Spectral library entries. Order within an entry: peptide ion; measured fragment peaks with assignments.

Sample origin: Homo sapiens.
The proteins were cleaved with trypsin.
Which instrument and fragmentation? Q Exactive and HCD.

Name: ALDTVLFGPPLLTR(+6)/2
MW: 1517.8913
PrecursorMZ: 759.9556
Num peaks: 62
101.072 14
104.053 8
108.418 5
110.072 11
120.081 35 imm. F
122.085 6
129.066 6
129.103 7
134.993 9
136.076 26
137.116 7
139.906 6
147.113 7
148.492 6
155.082 12 int(GP)
157.134 21 a2
167.020 15
169.097 9
173.129 12 int(TV-CO)
175.265 7
181.139 14 y1
183.150 6
185.129 29 b2
195.140 6
197.130 7
201.124 10 int(TV)
213.159 8 int(VL)
217.082 13 int(DT)
226.119 19
247.112 8
298.141 14 int(DTV-H2O)
300.156 16 b3
312.157 9
316.154 8 int(DTV)
327.203 8
339.205 7
359.027 8
383.192 29 b4-H2O
387.188 7
401.203 26 b4
413.234 8
414.826 7
429.236 9 int(LDTV)
434.925 6
435.101 7
453.793 8
468.780 11
472.277 11 a5
482.256 23 b5-H2O
490.250 6
497.876 7
500.271 23 b5
598.357 8
702.462 67 y6
710.328 9
750.863 7
777.860 7
906.552 100 y8
1019.638 84 y9
1118.698 15 y10
1334.766 11 y12
1524.887 9
Probability correct: 0.99

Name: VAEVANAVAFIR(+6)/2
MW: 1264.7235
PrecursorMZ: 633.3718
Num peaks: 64
101.072 12
102.056 8 imm. E
104.054 21
110.072 30
113.072 15
120.081 100 imm. F
127.087 9
129.103 18
130.087 9
134.994 13
136.076 43
137.117 11
143.118 41 a2
147.113 10
155.082 10
155.128 10
157.134 20
159.092 13
167.020 43
169.134 11
171.099 10
171.113 79 b2
173.129 48
175.119 8
181.140 31 y1
183.113 12
183.149 9
185.056 11
186.088 9 int(AN)
199.180 12
201.088 15 int(AE)
201.125 30 int(EV-CO)
202.083 64
205.098 11
215.140 10
229.119 10 int(EV)
233.166 8
244.167 23
254.150 11
273.120 38
285.157 8 int(VAN)
294.223 10 y2
300.156 71 b3
341.183 15
356.198 12
371.192 16 int(AEVA)
425.254 9
512.328 21 y4
611.400 31 y5
645.344 11
682.437 25 y6
792.413 14
796.479 59 y7
827.905 18
867.515 94 y8
893.460 14
949.472 10
953.481 15
966.589 37 y9
1000.470 10
1065.545 27
1095.620 29 y10
1100.502 9
1166.652 9 y11
Probability correct: 0.99

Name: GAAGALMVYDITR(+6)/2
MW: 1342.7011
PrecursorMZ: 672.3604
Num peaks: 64
101.072 14 a2
104.054 5 imm. M
110.072 7
120.081 26
126.055 10
127.087 6
129.066 26 b2
129.103 7
136.076 7 imm. Y
146.093 5
155.082 22
159.092 5
181.139 15 y1
186.089 5
195.114 6
197.130 4
200.104 21 b3
207.113 7
212.103 8
217.136 5 int(LM-CO)
219.114 5
226.119 12
228.135 4
229.131 8 a4
229.156 5
233.166 13
235.109 5
242.150 9 int(GAL)
245.132 5 int(LM)
257.125 24 b4
261.161 8
265.162 5 y2-NH3
268.166 8
283.141 12
285.193 5
300.168 26 a5
313.187 5 int(AGAL)
325.187 10
328.163 33 b5
339.203 5
370.209 5
378.168 4 int(VYD)
395.274 22 y3
396.225 10
413.253 12 a6
423.237 6 b6-H2O
441.247 10 b6
458.275 15
506.799 50
510.299 9 y4
555.326 40
772.432 69 y6
818.481 4
903.473 100 y7
915.540 27
922.542 4
1011.541 5
1012.586 15
1016.557 65 y8
1083.499 8
1087.600 16 y9
1102.520 5
1144.612 23 y10
1215.626 5
Probability correct: 0.99